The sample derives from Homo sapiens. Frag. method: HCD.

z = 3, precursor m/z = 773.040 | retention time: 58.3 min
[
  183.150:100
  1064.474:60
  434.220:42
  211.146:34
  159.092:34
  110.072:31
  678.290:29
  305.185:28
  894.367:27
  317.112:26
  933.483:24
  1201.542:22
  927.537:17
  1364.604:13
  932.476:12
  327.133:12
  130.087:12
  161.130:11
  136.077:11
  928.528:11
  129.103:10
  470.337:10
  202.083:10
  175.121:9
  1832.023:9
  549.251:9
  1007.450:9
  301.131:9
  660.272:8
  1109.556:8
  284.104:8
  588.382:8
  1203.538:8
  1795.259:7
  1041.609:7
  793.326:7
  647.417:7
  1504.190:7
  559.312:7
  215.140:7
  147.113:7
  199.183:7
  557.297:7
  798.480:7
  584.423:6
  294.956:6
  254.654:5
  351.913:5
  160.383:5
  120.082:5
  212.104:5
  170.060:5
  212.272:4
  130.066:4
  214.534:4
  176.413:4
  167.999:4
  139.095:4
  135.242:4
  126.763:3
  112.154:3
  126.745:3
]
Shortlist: {"PIWNETLVYHGITDEDMQR": "98%"}
Modified residues: none
Backbone bonds with an ion: 11 of 18
Assigned peaks:
  110.072 imm H
  136.077 imm Y
  159.092 imm W
  175.121 y1
  183.150 a2
  211.146 b2
  215.140 int TL
  301.131 int WN
  434.220 y3
  549.251 y4
  660.272 y5-H2O
  678.290 y5
  793.326 y6
  894.367 y7
  1007.450 y8
  1064.474 y9
  1201.542 y10
  1364.604 y11